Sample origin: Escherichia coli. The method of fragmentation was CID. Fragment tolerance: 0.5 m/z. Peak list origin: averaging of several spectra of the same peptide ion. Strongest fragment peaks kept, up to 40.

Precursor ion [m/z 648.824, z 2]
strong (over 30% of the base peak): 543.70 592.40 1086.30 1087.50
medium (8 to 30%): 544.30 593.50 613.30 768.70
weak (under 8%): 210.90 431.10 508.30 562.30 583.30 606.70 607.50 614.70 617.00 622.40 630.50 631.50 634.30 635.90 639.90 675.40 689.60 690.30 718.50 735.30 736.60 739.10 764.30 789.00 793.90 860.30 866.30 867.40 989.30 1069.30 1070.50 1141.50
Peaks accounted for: 592.40 y11^2+; 1086.30 y10; 1087.50 y10 iso1; 543.70 y10^2+; 431.10 y4; 562.30 y5; 1141.50 b11; 622.40 b6; 860.30 y8; 866.30 b8; 639.90 precursor-H2O^2+; 508.30 b5; 735.30 b7; 1070.50 b10; 1069.30 y10-NH3; 867.40 b8 iso1; 675.40 y6; 210.90 b2; 989.30 y9
First choice: LPPEANLMGFAH
ID confidence: very high, 99%
Not ruled out: -
Elemental formula: C59H89N15O16S | Protein: Hydrogenase-1 large chain (hyaB, P0ACD8) | Protein positions: 194-205 | Stretches of unproven order: G9-F10